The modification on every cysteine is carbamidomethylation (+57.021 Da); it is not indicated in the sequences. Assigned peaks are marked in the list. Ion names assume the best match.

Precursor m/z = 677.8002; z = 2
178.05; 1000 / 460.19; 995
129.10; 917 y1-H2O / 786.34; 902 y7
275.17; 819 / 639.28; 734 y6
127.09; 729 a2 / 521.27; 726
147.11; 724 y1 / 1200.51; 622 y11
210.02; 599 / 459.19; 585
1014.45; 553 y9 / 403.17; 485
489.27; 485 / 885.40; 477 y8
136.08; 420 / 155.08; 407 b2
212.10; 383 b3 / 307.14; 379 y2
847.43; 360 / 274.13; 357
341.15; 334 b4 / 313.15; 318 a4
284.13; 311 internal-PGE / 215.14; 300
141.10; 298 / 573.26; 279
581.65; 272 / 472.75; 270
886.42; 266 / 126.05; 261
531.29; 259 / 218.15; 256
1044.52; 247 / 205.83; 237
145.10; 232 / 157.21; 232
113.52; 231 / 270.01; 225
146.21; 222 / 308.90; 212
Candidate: GPGEEVFSGSTCK - very strong, 99%
PTMs: only the fixed ones | Formula: C56H87N15O22S | Calculated mass: 1353.5871 Da | Mass error: -0.9 ppm | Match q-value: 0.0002 | Observed mass: 1353.586 Da | Residues whose order the peaks leave open: G1-P2, S8-T11

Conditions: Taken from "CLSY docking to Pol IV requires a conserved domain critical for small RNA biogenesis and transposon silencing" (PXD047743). Sample source (organism): Arabidopsis thaliana. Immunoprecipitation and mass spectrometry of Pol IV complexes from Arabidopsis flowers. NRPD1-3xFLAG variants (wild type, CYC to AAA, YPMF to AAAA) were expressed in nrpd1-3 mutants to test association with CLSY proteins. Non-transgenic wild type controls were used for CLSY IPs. Conditions of this sample: material: flowers, immunoprecipitated. Cleaved with trypsin. Data were collected on Q Exactive.